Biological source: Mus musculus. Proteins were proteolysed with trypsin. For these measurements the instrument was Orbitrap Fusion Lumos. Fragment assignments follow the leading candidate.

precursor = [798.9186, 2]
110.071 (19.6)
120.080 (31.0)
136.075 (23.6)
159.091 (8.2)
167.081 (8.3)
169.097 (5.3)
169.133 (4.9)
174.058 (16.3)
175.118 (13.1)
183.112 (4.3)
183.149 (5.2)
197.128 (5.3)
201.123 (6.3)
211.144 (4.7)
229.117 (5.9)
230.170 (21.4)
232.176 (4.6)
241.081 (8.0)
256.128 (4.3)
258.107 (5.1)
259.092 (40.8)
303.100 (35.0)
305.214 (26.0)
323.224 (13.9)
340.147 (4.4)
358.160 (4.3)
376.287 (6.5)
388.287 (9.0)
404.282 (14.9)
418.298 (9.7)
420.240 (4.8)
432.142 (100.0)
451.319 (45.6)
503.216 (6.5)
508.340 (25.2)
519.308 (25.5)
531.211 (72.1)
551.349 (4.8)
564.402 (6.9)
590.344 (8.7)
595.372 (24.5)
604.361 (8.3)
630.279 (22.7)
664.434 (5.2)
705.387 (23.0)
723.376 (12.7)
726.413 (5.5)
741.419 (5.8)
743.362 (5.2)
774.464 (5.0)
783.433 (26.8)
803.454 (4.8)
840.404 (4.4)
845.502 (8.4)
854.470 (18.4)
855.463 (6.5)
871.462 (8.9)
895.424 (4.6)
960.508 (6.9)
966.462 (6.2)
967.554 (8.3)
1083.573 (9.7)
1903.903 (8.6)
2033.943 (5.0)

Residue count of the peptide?
Residue count: 12.

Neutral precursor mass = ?
A neutral mass of 1595.823 Da follows from (m/z − 1.00728) × 2.

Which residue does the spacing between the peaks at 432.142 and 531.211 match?
gap=99.069; residue=valine (V); residue mass=99.068

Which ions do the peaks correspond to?
432.142 (b3), 531.211 (b4), 451.319 (y1), 259.092 (internal EE), 303.100 (b2), 783.433 (y5), 305.214 (cleaved tag), 508.340 (y2), 595.372 (y3), 630.279 (b5), 854.470 (y6), 174.058 (b1), 967.554 (y7), 241.081 (internal EE-H2O), 503.216 (a4), 201.123 (internal EV-CO), 229.117 (internal EV), 726.413 (y4), 743.362 (b6), 340.147 (internal EEV-H2O), 358.160 (internal EEV)

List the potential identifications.
[+42.0106]-MEEVVIAGMSGK[+304.2071]
ID confidence: 0.99

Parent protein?
Fatty acid synthase (Fasn, P19096), residues 1 to 12.

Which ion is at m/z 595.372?
It is y3 at m/z 595.372: the last 3 residues (SGK), charge 1+.